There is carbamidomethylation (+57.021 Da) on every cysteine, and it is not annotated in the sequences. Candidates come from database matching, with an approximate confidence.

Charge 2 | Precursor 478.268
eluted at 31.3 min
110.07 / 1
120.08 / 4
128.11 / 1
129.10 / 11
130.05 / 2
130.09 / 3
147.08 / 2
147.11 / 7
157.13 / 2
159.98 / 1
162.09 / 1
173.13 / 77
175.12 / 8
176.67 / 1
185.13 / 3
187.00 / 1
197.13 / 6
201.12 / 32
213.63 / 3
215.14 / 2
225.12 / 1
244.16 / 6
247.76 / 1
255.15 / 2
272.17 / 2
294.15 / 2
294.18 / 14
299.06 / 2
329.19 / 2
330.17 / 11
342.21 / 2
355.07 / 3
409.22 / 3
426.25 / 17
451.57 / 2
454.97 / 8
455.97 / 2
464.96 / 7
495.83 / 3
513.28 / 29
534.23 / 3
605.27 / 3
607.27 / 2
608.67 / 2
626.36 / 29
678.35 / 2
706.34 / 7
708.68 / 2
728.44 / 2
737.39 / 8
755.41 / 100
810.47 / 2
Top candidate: TVEISPGPR (prob. 99%)
Chemical formula: C41H70N12O14 | Calculated monoisotopic mass: 954.5134 Da | Bonds covered: 7 of 8 | Source protein: Vascular cell adhesion protein 1 (VCAM1, P19320) | Observed mass: 954.521 Da | Order taken from the database: T1-V2
Fragment assignments: 175.12 y1 | 272.17 y2 | 329.19 y3 | 426.25 y4 | 213.63 y4²⁺ | 513.28 y5 | 626.36 y6 | 755.41 y7 | 201.12 b2 | 330.17 b3 | 255.15 y2-NH3 | 409.22 y4-NH3 | 737.39 y7-H2O | 173.13 a2

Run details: Species sampled: Homo sapiens. The fragmentation method was HCD.